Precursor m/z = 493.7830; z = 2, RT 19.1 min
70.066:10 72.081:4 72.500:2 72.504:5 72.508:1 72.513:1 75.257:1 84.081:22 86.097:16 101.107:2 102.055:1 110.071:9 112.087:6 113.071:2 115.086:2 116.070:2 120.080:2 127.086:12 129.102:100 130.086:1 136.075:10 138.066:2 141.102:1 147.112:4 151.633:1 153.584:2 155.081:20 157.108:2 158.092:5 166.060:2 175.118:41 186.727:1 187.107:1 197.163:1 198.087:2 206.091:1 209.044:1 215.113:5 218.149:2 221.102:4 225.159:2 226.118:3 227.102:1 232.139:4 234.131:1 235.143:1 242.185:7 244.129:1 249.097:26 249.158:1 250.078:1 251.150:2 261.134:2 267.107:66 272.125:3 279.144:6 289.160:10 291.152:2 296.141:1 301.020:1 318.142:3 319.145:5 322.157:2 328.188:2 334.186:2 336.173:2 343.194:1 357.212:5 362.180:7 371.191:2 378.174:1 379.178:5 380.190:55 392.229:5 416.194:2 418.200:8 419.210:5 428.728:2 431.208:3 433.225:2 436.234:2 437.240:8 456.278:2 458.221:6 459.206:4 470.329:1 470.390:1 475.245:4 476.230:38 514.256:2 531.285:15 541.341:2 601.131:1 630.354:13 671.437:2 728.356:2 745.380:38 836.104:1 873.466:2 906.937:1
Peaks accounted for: {"y1": 175.12, "y2": 232.14, "y3": 289.16, "y4": 418.20, "y5": 531.29, "y6": 630.35, "y7": 745.38, "y8": 873.47, "y8++": 437.24, "b2": 242.19, "b3": 357.21, "b4": 456.28, "y1-H2O": 157.11, "y1-NH3": 158.09, "y2-NH3": 215.11, "y5-NH3": 514.26, "y7-NH3": 728.36, "y8-NH3++": 428.73, "b2-NH3": 225.16, "internal DVL": 328.19, "internal KDV": 343.19, "imm(V)": 72.08, "imm(K-NH3)": 84.08, "imm(L/I)": 86.10, "imm(K)": 101.11, "imm(E)": 102.06, "imm(R-NH3)": 112.09}
Sequence: LKDVLEGGR (confidence 0.99)
Monoisotopic mass: 985.5556 Da
Share of listed intensity explained: 32%
Bond coverage: 8 of 8
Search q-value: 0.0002
Taxon: Nitrospira moscoviensis

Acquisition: Organism: Nitrospira moscoviensis. Sample conditions: run type: fraction series; strain: M-1; genome: NZ_CP011801.1; material: cells; medium: NOB mineral salts medium with nitrite; setting: membrane bioreactor, steady state; extract: soluble protein fraction, high pH reversed-phase fractionated; fraction: high pH fraction 3. Proteolytic enzyme: trypsin. MS used: Q Exactive.